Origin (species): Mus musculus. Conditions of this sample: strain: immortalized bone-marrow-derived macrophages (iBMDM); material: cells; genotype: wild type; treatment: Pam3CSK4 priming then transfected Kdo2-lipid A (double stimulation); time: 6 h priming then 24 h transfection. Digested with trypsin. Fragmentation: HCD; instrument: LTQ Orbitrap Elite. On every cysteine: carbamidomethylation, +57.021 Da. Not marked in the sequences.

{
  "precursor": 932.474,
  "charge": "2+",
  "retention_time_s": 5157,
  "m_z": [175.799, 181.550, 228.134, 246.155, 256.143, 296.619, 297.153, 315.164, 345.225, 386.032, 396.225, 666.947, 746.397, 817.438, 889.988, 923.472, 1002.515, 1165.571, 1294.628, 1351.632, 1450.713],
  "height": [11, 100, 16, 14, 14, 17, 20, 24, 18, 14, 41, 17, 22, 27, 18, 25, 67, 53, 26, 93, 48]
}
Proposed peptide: LNSVVGEYANACLQVAR
Confidence: 99%
Molecular formula: C79H130N24O26S
Matched intensity: 72%
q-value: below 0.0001
From protein: Isoamyl acetate-hydrolyzing esterase 1 homolog (Iah1, Q9DB29)
Location: 155-171
Organism: Mus musculus
Observed mass: 1862.933 Da
Stretches of unproven order: L1-N2, A9-N10, C12-Q14, A16-R17
Labelled peaks: 1351.632 y12; 1002.515 y9; 1165.571 y10; 1450.713 y13; 396.225 b4-H2O; 817.438 y7; 1294.628 y11; 923.472 prec-H2O^2+; 315.164 b3; 746.397 y6; 297.153 b3-H2O; 345.225 y3; 228.134 b2; 246.155 y2